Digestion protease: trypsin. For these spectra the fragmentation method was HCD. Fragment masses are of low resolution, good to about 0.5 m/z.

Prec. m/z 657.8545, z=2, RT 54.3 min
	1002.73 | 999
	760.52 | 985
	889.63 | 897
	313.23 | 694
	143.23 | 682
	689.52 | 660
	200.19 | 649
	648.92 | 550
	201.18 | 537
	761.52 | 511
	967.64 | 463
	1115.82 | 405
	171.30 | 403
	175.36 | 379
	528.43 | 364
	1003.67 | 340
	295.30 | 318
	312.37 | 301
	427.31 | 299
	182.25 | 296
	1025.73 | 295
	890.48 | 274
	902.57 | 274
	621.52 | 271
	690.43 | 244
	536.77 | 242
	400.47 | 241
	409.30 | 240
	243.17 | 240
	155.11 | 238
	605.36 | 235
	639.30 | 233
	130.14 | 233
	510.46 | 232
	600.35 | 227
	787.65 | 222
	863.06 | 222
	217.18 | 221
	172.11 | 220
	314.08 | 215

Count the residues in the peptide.
It has 12 residues.

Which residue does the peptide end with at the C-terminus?
Arginine, symbol R.

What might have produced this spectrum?
1) QAILEAANVTER | very high

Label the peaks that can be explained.
175.36,y1
182.25,b2-H2O
200.19,b2
295.30,b3-H2O
313.23,b3
409.30,b4-NH3
648.92,prec-H2O²⁺
689.52,y6
690.43,y6 M+1
760.52,y7
761.52,y7 M+1
889.63,y8
890.48,y8 M+1
1002.73,y9
1003.67,y9 M+1
1115.82,y10

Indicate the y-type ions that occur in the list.
y1, y6, y7, y8, y9 and y10.